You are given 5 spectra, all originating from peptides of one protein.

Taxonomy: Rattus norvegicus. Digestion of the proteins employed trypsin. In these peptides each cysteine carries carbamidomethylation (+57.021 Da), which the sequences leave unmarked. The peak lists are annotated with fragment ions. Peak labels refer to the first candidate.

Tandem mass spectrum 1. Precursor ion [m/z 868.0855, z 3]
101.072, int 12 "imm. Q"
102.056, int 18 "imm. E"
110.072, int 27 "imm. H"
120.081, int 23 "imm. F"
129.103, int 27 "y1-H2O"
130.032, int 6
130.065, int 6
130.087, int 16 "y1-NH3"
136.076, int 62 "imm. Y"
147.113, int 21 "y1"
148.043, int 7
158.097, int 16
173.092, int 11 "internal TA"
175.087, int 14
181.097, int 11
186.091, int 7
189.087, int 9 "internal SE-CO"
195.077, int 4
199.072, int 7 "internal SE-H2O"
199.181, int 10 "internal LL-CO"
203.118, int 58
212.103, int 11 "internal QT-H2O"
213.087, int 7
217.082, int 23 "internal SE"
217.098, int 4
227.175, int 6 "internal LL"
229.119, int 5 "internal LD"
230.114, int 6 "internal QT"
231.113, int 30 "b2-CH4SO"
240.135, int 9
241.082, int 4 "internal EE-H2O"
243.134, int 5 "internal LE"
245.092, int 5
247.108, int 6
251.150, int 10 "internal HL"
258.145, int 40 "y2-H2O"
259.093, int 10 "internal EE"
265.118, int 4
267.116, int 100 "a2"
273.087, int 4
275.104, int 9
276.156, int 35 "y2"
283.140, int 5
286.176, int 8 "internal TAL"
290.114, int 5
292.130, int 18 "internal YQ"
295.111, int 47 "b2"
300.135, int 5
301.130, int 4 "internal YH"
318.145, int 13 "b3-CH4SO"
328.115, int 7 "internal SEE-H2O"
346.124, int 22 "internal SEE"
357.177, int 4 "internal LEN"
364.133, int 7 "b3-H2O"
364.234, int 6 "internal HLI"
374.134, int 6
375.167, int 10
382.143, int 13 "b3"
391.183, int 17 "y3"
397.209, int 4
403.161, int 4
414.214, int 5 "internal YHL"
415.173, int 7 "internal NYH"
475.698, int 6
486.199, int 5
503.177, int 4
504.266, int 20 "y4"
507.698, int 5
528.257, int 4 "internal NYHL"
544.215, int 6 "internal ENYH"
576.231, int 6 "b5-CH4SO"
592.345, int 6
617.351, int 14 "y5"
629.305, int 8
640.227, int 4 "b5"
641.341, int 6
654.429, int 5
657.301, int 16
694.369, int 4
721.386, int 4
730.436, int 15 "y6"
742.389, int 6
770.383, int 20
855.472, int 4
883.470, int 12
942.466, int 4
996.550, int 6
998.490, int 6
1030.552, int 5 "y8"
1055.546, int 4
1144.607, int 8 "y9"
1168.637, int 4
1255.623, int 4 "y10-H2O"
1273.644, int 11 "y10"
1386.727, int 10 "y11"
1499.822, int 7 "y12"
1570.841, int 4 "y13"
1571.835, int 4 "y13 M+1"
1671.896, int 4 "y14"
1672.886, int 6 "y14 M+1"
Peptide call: M[Oxidation]FSEEYQTALLENYHLILDEK, probability 99%

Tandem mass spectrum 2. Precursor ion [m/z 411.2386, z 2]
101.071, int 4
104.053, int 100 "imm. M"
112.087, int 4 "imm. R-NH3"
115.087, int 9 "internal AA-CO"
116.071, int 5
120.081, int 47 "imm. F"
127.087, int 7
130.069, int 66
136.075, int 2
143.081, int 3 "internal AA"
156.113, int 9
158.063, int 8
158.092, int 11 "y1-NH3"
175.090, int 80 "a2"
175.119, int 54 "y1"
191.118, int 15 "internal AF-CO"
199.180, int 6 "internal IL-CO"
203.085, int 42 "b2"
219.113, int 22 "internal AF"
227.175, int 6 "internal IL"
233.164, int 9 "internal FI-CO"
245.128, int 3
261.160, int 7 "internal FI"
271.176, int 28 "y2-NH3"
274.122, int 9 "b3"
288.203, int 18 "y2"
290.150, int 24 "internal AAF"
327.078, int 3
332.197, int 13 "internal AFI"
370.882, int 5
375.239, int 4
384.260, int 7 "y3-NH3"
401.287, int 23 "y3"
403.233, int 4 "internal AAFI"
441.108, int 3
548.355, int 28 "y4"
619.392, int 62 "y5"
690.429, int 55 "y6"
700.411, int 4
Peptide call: MAAFILR, probability 99%

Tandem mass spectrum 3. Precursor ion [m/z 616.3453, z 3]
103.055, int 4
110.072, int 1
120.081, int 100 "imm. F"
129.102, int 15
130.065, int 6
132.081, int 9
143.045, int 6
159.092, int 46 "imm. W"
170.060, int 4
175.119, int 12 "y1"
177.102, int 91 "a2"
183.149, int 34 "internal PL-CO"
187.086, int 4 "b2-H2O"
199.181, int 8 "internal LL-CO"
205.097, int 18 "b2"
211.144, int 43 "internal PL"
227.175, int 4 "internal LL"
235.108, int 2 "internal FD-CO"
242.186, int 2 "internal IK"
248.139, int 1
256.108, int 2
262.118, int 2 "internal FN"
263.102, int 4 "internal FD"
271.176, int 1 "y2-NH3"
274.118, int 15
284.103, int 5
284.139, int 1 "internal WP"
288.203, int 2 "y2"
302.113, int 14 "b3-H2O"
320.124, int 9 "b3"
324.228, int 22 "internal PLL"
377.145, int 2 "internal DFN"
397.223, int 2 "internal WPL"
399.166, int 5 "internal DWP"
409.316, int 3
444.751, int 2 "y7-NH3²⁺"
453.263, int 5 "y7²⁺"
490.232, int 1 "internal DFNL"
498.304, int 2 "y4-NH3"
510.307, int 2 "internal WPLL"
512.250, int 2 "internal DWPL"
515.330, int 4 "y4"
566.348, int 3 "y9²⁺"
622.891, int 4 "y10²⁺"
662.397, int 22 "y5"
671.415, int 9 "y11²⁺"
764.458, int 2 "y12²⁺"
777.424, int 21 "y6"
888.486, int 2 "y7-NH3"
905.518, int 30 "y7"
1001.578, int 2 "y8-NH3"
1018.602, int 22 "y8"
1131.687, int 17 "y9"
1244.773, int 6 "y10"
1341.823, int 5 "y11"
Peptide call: GFDWPLLIKDFNLLR, probability 99%

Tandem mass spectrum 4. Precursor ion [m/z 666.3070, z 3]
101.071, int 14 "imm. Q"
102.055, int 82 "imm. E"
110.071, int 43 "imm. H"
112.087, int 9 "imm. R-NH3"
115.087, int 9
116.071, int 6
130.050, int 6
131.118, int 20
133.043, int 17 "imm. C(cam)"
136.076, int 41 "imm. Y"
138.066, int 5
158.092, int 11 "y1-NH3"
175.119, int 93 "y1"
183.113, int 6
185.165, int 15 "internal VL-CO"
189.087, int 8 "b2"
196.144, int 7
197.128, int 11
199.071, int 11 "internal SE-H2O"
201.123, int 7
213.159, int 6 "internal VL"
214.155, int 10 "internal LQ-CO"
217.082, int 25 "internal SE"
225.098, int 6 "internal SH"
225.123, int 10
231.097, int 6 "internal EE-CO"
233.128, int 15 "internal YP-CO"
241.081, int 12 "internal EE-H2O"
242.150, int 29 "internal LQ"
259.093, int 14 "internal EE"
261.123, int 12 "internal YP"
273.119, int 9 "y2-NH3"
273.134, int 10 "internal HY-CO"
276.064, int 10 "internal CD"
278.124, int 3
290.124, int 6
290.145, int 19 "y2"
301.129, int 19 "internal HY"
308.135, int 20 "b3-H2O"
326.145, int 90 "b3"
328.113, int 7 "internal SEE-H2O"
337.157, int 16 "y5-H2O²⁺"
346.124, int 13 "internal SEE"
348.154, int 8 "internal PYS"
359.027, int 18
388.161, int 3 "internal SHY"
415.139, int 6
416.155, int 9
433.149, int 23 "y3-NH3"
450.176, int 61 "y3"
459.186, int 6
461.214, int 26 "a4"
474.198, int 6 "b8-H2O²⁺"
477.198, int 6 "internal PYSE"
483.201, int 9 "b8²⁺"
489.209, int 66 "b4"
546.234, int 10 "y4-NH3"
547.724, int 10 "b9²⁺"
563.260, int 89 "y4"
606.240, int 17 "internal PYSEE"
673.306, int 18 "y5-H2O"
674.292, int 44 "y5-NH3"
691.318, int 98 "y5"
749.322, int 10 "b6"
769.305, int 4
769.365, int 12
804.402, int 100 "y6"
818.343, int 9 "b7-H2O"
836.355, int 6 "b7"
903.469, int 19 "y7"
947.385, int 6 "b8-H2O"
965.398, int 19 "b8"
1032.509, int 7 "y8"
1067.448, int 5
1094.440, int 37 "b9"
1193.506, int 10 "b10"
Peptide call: TSHYPYSEEVLQLCDR, probability 99%

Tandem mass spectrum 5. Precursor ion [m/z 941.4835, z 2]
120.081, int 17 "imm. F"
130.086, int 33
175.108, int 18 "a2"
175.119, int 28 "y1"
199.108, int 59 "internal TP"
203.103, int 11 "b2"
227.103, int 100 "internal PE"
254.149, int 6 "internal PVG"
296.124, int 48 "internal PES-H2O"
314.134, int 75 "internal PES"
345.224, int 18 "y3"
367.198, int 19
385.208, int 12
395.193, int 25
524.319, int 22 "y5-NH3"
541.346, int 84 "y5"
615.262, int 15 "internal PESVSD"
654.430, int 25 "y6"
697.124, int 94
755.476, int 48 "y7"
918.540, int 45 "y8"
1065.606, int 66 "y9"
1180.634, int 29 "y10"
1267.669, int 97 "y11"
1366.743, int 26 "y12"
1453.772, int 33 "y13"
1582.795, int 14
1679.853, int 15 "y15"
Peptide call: TTPESVSDFYTLPVGIR, probability 99%

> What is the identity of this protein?
Beta-glucuronidase (Gusb, P06760).

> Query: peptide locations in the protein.
TTPESVSDFYTLPVGIR (307-323), GFDWPLLIKDFNLLR (356-370), TSHYPYSEEVLQLCDR (379-394), MFSEEYQTALLENYHLILDEK (552-572), MAAFILR (613-619).

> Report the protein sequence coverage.
76 of 648 residues, which is 12%.